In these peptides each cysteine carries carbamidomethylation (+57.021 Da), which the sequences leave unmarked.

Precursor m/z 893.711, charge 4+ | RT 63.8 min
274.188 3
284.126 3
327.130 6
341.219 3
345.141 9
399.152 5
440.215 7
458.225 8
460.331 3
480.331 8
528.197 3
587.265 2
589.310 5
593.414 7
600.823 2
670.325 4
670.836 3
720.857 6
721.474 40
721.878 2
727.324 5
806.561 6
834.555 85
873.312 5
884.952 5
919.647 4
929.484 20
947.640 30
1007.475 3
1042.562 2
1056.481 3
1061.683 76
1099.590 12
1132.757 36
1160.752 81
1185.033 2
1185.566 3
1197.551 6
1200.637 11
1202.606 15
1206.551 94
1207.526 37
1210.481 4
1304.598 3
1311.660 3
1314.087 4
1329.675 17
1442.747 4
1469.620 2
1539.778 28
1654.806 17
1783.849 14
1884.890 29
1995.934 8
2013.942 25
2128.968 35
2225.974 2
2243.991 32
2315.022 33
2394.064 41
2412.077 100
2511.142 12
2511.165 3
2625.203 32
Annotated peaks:
mz,ion
1202.606,y11
670.325,y12++ +H
720.857,y13++ +T
1539.778,y14 +V
1654.806,y15 +D
1783.849,y16 +E
1884.890,y17 +T
2013.942,y18 +E
1007.475,y18++
2128.968,y19 +D
2243.991,y20 +D
2315.022,y21 +A
2412.077,y22 +P
1206.551,y22++
2511.142,y23 +V
2625.203,y24 +N
480.331,b4
593.414,b5 +L
721.474,b6 +Q
834.555,b7 +L
947.640,b8 +I
1061.683,b9 +N
1160.752,b10 +V
1185.566,y11-NH3
1995.934,y18-H2O
1056.481,y19-NH3++
2225.974,y20-H2O
2394.064,y22-H2O
1197.551,y22-H2O++
1304.598,y24-NH3++
806.561,a7
919.647,a8
1132.757,a10
284.126,internal PAD
341.219,internal LIN
399.152,internal PADD
528.197,internal PADDE
Match: RPLILQLINVPADDETEDVTHPSYRNPNAAGR
Posterior probability: 0.99
Other possibilities: nothing close
Mods: none; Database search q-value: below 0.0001; Protein match: dynamin GTPase (SMACR_08468, A0A8S8ZH50); Residues whose order the peaks leave open: R1-I4, P22-R32

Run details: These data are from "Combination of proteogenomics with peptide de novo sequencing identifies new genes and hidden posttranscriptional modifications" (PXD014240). The sample material stems from Sordaria macrospora. Sample conditions: strain: R19027 (wild type); genotype: wild type; genome: PRJNA391581; material: mycelium; time: 7 days; medium: BMM liquid medium; method: trypsin digestion, pH 8. The proteins underwent trypsin digestion.